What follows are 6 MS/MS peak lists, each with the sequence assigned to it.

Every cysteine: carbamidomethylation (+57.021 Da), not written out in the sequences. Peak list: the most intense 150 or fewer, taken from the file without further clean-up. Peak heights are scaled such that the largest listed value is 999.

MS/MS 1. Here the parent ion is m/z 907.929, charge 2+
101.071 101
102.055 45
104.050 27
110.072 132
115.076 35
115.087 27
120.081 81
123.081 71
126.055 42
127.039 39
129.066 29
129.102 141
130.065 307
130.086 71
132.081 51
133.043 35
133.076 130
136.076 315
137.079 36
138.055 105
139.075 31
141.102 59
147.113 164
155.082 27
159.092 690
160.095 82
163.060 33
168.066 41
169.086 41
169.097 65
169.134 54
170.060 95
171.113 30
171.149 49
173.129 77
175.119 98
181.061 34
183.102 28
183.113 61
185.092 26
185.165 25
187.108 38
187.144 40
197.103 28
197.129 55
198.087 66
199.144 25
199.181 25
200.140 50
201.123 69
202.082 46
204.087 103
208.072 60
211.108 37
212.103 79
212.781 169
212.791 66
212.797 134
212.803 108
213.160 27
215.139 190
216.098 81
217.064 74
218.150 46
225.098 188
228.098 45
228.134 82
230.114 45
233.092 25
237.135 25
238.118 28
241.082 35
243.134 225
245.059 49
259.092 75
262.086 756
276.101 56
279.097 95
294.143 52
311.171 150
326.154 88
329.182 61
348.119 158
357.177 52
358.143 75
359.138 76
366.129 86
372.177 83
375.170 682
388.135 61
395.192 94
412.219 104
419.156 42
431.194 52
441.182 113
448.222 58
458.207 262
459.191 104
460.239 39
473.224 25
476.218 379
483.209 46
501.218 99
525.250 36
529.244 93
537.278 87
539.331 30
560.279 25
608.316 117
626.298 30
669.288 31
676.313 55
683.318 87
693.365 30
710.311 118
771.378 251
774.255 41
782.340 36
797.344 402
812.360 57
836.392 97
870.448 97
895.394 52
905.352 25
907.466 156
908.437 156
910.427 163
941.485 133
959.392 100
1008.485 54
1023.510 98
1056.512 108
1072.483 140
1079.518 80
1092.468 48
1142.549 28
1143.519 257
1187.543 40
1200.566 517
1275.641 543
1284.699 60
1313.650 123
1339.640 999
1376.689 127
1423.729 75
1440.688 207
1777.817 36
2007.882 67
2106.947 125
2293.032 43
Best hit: M[+15.9949]NLTPVALM[+15.9949]EGTCFAK
Estimated confidence: 99%
Modifications: oxidation on M1 and oxidation on M9
Fragment assignments: imm. E at 102.06, imm. F at 120.08, y1-H2O at 129.10, y1-NH3 at 130.09, imm. C(cam) at 133.04, y1 at 147.11, b2-CH4SO at 198.09, y2-H2O at 200.14, y2-NH3 at 201.12, y2 at 218.15, b2-NH3 at 245.06, b2 at 262.09, b3-CH4SO at 311.17, internal-NLT at 329.18, b3-NH3 at 358.14, b3 at 375.17, b4-CH4SO at 412.22, a4 at 448.22, b4-H2O at 458.21, b4-NH3 at 459.19, b4 at 476.22, y4 at 525.25, y5 at 626.30, y6 at 683.32, y7 at 812.36, y8-CH4SO at 895.39, y8 at 959.39, y9-CH4SO at 1008.49, y9 at 1072.48, y10-CH4SO at 1079.52, y10 at 1143.52, y12-CH4SO at 1275.64, y12 at 1339.64, y13-CH4SO at 1376.69, y13 at 1440.69

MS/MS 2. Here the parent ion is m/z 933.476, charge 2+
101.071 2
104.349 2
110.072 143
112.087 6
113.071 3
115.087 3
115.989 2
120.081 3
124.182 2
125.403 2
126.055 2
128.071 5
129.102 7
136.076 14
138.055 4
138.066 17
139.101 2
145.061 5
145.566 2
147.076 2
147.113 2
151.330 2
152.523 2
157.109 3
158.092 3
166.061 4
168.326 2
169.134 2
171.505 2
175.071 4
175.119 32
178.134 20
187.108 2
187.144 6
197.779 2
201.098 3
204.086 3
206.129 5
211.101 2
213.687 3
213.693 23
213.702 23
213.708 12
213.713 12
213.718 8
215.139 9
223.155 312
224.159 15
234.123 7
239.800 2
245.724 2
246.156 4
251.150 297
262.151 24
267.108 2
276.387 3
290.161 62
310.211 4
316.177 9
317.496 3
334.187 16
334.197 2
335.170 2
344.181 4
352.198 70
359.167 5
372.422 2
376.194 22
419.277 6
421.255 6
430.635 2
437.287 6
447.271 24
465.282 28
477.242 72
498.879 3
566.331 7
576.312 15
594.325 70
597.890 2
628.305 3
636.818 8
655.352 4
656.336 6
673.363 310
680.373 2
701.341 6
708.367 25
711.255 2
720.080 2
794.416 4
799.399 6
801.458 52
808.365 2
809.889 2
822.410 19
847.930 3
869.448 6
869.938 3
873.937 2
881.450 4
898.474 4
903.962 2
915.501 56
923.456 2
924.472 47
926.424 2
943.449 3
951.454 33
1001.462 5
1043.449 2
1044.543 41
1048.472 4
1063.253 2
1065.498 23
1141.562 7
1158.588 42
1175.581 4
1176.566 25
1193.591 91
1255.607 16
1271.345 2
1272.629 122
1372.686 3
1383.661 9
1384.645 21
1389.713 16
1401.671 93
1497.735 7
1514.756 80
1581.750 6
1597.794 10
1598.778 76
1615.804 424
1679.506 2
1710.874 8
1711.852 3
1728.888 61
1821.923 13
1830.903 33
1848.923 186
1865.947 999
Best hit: HITLENNENKPVTNSR
Estimated confidence: 99%
Modifications: none
Fragment assignments: imm. H at 110.07, imm. R-NH3 at 112.09, y1-H2O at 157.11, y1-NH3 at 158.09, y1 at 175.12, internal-IT-CO at 187.14, internal-IT at 215.14, a2 at 223.16, a2 13C at 224.16, b2 at 251.15, y2 at 262.15, b3-H2O at 334.19, internal-TLE at 344.18, b3 at 352.20, y3-NH3 at 359.17, y3 at 376.19, a4 at 437.29, b4-H2O at 447.27, b4 at 465.28, y4 at 477.24, a5 at 566.33, y5 at 576.31, b5 at 594.33, y11-NH3++ at 628.31, y11++ at 636.82, y6-H2O at 655.35, y6-NH3 at 656.34, y6 at 673.36, a6 at 680.37, y12++ at 701.34, b6 at 708.37, a7 at 794.42, y14-H2O++ at 799.40, y7 at 801.46, b7 at 822.41, y8-NH3 at 898.47, y8 at 915.50, a8 at 923.46, precursor-H2O++ at 924.47, b8 at 951.45, y9 at 1044.54, b9-NH3 at 1048.47, b9 at 1065.50, y10-NH3 at 1141.56, y10 at 1158.59, b10-H2O at 1175.58, b10-NH3 at 1176.57, b10 at 1193.59, y11-NH3 at 1255.61, y11 at 1272.63, b12-NH3 at 1372.69, y12-H2O at 1383.66, y12-NH3 at 1384.65, b12 at 1389.71, y12 at 1401.67, y13-NH3 at 1497.74, y13 at 1514.76, y14-H2O at 1597.79, y14-NH3 at 1598.78, y14 at 1615.80, y15-H2O at 1710.87, y15-NH3 at 1711.85, y15 at 1728.89, precursor at 1865.95

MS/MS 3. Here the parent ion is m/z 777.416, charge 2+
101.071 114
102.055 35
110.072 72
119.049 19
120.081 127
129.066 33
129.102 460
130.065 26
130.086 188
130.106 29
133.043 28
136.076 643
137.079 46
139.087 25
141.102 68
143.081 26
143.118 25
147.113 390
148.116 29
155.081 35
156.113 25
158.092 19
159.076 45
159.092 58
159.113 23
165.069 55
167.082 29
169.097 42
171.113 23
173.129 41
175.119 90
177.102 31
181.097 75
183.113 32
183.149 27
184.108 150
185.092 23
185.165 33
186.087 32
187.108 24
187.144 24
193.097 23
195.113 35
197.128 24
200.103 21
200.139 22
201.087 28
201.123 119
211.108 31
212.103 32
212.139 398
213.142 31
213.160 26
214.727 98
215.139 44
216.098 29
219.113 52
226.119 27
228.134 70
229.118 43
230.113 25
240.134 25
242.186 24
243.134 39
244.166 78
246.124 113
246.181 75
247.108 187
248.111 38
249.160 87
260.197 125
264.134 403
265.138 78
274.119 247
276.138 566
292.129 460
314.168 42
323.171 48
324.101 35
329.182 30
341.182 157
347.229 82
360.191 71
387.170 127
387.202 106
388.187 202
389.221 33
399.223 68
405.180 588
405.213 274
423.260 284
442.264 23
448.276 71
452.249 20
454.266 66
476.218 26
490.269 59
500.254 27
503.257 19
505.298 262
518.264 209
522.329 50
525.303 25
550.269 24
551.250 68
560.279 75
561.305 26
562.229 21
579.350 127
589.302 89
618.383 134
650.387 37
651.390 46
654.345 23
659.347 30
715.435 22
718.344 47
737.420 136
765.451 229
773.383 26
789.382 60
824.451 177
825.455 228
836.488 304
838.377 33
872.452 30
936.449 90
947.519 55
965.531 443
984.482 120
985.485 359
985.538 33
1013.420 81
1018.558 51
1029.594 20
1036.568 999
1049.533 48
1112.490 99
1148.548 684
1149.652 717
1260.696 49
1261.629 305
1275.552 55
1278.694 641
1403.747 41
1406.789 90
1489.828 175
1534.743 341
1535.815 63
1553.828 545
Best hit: M[+15.9949]KEIAEAFLGTTVK
Estimated confidence: 99%
Modifications: oxidation on M1
Fragment assignments: imm. E at 102.06, imm. F at 120.08, y1-H2O at 129.10, y1-NH3 at 130.09, y1-H2O 13C at 130.11, internal-LG-CO at 143.12, y1 at 147.11, y1 13C at 148.12, internal-GT at 159.08, internal-LG at 171.11, internal-TV-CO at 173.13, internal-TV-H2O at 183.11, internal-AE at 201.09, internal-TV at 201.12, b2-CH4SO at 212.14, b2-CH4SO 13C at 213.14, internal-EI-CO at 215.14, internal-AF at 219.11, internal-EI at 243.13, y2 at 246.18, b2 at 276.14, internal-EIA at 314.17, b3-CH4SO at 341.18, y3 at 347.23, b3-H2O at 387.17, internal-AFLG at 389.22, b3 at 405.18, internal-KEIA at 442.26, y4 at 448.28, b4-CH4SO at 454.27, a4 at 490.27, b4-H2O at 500.25, y5 at 505.30, b4 at 518.26, b5-CH4SO at 525.30, a5 at 561.31, b5 at 589.30, y6 at 618.38, b6-CH4SO at 654.35, b6 at 718.34, y7 at 765.45, b7 at 789.38, y8 at 836.49, b8-CH4SO at 872.45, b8 at 936.45, y9-H2O at 947.52, y9 at 965.53, b9-CH4SO at 985.54, y10-H2O at 1018.56, y10 at 1036.57, b9 at 1049.53, y11 at 1149.65, y12 at 1278.69, y13 at 1406.79, precursor at 1553.83

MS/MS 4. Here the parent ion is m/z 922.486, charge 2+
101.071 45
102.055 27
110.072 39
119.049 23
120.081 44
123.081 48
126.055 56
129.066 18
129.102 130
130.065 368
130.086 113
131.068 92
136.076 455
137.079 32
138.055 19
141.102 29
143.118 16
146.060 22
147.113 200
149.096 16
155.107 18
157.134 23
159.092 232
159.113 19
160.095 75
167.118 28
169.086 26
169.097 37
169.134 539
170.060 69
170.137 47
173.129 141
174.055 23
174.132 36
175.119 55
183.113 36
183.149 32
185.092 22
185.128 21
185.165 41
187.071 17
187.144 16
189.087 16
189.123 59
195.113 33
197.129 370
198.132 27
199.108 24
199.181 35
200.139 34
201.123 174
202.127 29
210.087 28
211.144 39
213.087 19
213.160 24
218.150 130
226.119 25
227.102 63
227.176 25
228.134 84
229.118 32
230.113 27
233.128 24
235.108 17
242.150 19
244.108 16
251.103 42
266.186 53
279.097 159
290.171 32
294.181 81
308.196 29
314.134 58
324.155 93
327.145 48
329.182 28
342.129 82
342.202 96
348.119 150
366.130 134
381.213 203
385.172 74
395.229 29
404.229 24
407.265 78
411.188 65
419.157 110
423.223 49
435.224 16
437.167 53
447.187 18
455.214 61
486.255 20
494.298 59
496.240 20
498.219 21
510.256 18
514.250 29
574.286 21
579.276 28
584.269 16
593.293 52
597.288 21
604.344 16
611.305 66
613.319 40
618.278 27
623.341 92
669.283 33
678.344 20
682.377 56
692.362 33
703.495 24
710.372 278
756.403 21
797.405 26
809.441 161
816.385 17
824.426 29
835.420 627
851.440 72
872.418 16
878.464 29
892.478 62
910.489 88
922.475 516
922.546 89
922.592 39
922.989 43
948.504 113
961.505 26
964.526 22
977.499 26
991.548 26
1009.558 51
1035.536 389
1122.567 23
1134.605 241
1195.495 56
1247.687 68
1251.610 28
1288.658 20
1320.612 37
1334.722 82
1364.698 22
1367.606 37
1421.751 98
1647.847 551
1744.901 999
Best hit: VPPESSLVSIPDEIYAK
Estimated confidence: 99%
Modifications: none
Fragment assignments: imm. E at 102.06, y1-H2O at 129.10, y1-NH3 at 130.09, imm. Y at 136.08, imm. Y 13C at 137.08, y1 at 147.11, internal-PP-CO at 167.12, a2 at 169.13, a2 13C at 170.14, internal-IP-CO at 183.15, internal-PD-CO at 185.09, internal-LV-CO at 185.17, internal-PP at 195.11, b2 at 197.13, b2 13C at 198.13, internal-PE-CO at 199.11, y2-H2O at 200.14, y2-NH3 at 201.12, y2-NH3 13C at 202.13, internal-IP at 211.14, internal-PD at 213.09, internal-LV at 213.16, y2 at 218.15, internal-PE at 227.10, internal-YA at 235.11, a3 at 266.19, b3 at 294.18, internal-PES at 314.13, internal-PPE at 324.16, internal-PDE at 342.13, y3 at 381.21, a4 at 395.23, internal-PPES at 411.19, b4 at 423.22, internal-IPDE at 455.21, y4 at 494.30, internal-PPESS at 498.22, b5 at 510.26, internal-PESSL at 514.25, b6-H2O at 579.28, b6 at 597.29, internal-PPESSL at 611.31, internal-PESSLV at 613.32, internal-PDEIY at 618.28, y5 at 623.34, a7 at 682.38, b7-H2O at 692.36, b7 at 710.37, b8 at 809.44, y15++ at 824.43, y7 at 835.42, b9-H2O at 878.46, y8 at 948.50, b10-H2O at 991.55, b10 at 1009.56, y9 at 1035.54, y10 at 1134.61, y11 at 1247.69, y12 at 1334.72, y13 at 1421.75, y15 at 1647.85, y16 at 1744.90

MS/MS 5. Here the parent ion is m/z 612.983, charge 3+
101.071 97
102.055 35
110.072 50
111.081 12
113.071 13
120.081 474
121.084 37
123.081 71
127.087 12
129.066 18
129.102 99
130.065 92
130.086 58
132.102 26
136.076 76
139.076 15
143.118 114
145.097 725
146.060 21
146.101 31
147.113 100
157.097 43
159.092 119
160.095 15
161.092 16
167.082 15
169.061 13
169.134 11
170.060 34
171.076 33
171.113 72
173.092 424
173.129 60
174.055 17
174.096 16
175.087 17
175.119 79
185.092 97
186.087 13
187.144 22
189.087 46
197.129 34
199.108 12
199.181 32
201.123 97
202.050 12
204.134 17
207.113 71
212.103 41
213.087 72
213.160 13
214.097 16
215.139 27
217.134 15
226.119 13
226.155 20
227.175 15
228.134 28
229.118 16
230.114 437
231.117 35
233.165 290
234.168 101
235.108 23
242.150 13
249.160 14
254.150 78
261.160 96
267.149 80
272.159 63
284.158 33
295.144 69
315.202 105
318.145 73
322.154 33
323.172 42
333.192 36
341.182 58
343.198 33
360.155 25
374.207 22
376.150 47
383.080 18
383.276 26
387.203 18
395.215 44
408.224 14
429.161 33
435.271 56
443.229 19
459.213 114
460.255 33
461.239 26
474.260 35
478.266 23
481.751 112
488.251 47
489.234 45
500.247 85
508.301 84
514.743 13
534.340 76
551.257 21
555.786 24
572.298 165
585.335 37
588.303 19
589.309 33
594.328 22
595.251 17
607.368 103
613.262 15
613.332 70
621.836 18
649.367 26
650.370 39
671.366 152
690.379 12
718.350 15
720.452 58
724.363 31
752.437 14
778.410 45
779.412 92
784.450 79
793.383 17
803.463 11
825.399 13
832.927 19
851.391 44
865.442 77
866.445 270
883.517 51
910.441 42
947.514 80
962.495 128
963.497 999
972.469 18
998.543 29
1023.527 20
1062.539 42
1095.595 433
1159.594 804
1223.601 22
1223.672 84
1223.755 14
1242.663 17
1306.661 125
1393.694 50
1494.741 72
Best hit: TAGLTSFPDYLVLHM[+15.9949]R
Estimated confidence: 99%
Modifications: oxidation on M15
Fragment assignments: imm. H at 110.07, imm. F at 120.08, imm. F 13C at 121.08, imm. Y at 136.08, a2 at 145.10, a2 13C at 146.10, b2 at 173.09, b2 13C at 174.10, y1 at 175.12, b3-H2O at 212.10, b3 at 230.11, b3 13C at 231.12, internal-AGL at 242.15, internal-GLT-H2O at 254.15, internal-GLT at 272.16, a4 at 315.20, y2 at 322.15, b4 at 343.20, internal-FPD at 360.16, internal-PDY at 376.15, y3-CH4SO at 395.22, y3 at 459.21, y7++ at 474.26, internal-PDYL at 489.23, y4-CH4SO at 508.30, y4 at 572.30, internal-PDYLV at 588.30, y5-CH4SO at 607.37, y5 at 671.37, y6-CH4SO at 720.45, y6 at 784.45, y14++ at 832.93, y7-CH4SO at 883.52, y7 at 947.51, y8-CH4SO at 998.54, y8 at 1062.54, y9-CH4SO at 1095.60, y9 at 1159.59, y10-CH4SO at 1242.66, y10 at 1306.66, y11 at 1393.69, y12 at 1494.74

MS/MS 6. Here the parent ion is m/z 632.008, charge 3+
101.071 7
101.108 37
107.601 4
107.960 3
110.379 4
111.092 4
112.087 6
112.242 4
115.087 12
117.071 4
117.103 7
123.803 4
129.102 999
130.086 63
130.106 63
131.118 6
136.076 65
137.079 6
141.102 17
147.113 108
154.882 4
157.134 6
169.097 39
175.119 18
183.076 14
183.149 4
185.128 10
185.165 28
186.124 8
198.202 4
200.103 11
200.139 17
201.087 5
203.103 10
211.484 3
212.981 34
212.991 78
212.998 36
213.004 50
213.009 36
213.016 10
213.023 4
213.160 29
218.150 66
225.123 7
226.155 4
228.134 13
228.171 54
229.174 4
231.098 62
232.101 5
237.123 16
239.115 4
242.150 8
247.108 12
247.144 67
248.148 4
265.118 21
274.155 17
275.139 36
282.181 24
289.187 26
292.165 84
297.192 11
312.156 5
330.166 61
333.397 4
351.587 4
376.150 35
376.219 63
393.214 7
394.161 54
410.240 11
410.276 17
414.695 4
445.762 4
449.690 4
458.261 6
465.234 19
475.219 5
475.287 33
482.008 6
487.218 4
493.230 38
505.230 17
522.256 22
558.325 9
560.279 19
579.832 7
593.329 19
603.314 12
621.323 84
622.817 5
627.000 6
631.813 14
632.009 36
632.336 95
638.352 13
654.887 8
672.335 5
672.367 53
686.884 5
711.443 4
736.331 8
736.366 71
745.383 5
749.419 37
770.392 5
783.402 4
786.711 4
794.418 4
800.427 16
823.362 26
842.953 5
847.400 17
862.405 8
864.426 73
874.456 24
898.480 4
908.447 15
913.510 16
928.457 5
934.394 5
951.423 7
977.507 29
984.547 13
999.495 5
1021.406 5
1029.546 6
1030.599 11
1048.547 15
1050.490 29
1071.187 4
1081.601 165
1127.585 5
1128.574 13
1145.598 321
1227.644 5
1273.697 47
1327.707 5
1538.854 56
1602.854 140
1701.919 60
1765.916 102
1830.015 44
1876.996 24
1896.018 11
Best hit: KYTEVKPALQNM[+15.9949]VSAAK
Estimated confidence: 99%
Modifications: oxidation on M12
Fragment assignments: imm. Q at 101.07, a1 at 101.11, y1-H2O at 129.10, y1-NH3 at 130.09, y1-H2O 13C at 130.11, imm. Y at 136.08, imm. Y 13C at 137.08, y1 at 147.11, y2-H2O at 200.14, y2 at 218.15, b2-H2O at 274.16, b2-NH3 at 275.14, internal-PAL at 282.18, y3 at 289.19, b2 at 292.17, internal-KPA at 297.19, internal-TEV-H2O at 312.16, internal-TEV at 330.17, internal-YTE-H2O at 376.15, y4 at 376.22, b3 at 393.21, internal-YTE at 394.16, internal-PALQ at 410.24, internal-KPAL at 410.28, y5-NH3 at 458.26, y5 at 475.29, internal-YTEV at 493.23, b4-NH3 at 505.23, b4 at 522.26, y6-CH4SO at 558.33, b10++ at 579.83, a5 at 593.33, b5-H2O at 603.31, b5 at 621.32, precursor+++ at 632.01, y13-CH4SO++ at 654.89, y7-CH4SO at 672.37, y13++ at 686.88, y7 at 736.37, b6 at 749.42, b14-H2O++ at 794.42, y8-CH4SO at 800.43, y8-NH3 at 847.40, y8 at 864.43, b16++ at 874.46, y9-CH4SO at 913.51, y9 at 977.51, y10-CH4SO at 984.55, b9 at 1030.60, y10 at 1048.55, y11-CH4SO at 1081.60, y11-H2O at 1127.59, y11-NH3 at 1128.57, y11 at 1145.60, y12 at 1273.70, y15-CH4SO at 1538.85, y15 at 1602.85, y16-CH4SO at 1701.92, y16 at 1765.92

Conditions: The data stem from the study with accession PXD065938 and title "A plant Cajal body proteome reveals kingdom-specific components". organism=Nicotiana benthamiana. The protein sample was treated with trypsin for digestion. Note that fragments of known charge are reported as if singly charged.